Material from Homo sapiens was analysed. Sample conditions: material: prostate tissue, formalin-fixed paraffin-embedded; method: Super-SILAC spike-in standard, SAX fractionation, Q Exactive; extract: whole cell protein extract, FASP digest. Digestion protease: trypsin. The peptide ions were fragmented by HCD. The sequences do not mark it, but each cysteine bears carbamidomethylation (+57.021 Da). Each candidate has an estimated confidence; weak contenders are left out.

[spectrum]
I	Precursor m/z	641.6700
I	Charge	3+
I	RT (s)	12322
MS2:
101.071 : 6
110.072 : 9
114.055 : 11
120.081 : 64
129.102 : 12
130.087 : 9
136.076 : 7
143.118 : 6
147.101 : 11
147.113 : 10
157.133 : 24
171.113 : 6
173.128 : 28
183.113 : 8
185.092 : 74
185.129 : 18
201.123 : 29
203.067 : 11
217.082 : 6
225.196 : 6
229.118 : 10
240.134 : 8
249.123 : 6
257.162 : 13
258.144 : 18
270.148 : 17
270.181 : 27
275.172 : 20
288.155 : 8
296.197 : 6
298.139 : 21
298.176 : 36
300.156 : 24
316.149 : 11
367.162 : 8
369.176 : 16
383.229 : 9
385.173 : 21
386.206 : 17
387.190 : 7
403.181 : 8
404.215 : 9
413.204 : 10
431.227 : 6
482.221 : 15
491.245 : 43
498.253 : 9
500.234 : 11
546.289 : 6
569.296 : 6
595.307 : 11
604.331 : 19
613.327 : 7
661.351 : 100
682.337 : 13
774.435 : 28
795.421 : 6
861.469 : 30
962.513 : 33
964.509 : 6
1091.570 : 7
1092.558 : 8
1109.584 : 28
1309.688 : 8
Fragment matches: y1 (147.113) | y2 (275.172) | y3 (404.215) | y4 (491.245) | y5 (604.331) | y6 (661.351) | y7 (774.435) | y8 (861.469) | y9 (962.513) | y10 (1109.584) | y12 (1309.688) | y1-H2O (129.102) | y1-NH3 (130.087) | y2-H2O (257.162) | y2-NH3 (258.144) | y3-H2O (386.206) | y3-NH3 (387.190) | y10-H2O (1091.570) | y10-NH3 (1092.558) | y10-H2O²⁺ (546.289) | int(LG-CO) (143.118) | int(AL-CO) (157.133) | int(LG) (171.113) | int(SL-CO) (173.128) | int(SL-H2O) (183.113) | int(AL) (185.129) | int(SL) (201.123) | int(DS) (203.067) | int(SE) (217.082) | int(LD) (229.118) | int(FT) (249.123) | int(SLS) (288.155) | int(LDS-H2O) (298.139) | int(ALD) (300.156) | int(LDS) (316.149) | int(DSLS) (403.181) | imm Q (101.071) | imm F (120.081)
Possible sequences:
  [Carbamyl]-AALDSLSLFTSLGLSEQK | 99%
PTMs: carbamylation on the N-terminus
Molecular formula: C84H139N21O30
Cleavages seen: 11 of 17